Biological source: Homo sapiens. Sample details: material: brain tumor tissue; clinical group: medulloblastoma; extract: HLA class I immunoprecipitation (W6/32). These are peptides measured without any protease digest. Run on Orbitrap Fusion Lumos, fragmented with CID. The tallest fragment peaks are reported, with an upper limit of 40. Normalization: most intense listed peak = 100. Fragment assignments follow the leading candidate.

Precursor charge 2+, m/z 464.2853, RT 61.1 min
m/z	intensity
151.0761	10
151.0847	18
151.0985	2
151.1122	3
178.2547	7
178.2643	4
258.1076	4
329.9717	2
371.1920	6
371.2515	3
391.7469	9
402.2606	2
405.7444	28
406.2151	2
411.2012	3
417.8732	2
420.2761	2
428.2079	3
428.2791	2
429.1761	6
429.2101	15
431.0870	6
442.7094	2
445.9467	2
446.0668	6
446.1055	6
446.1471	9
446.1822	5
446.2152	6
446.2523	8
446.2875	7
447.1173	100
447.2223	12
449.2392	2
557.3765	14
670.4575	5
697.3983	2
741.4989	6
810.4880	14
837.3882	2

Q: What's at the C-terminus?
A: Valine (V).

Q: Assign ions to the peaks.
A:
y5 557.38
y6 +L 670.46
y7 +A 741.50
y7++ 371.25
b3 +GEA 258.11
b4 +L 371.19
b7 +GRL 697.40
b8 +L 810.49
b8++ 405.74

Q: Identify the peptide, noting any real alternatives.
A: GEALGRLLV
Assignment confidence: very strong
Alternatives: none close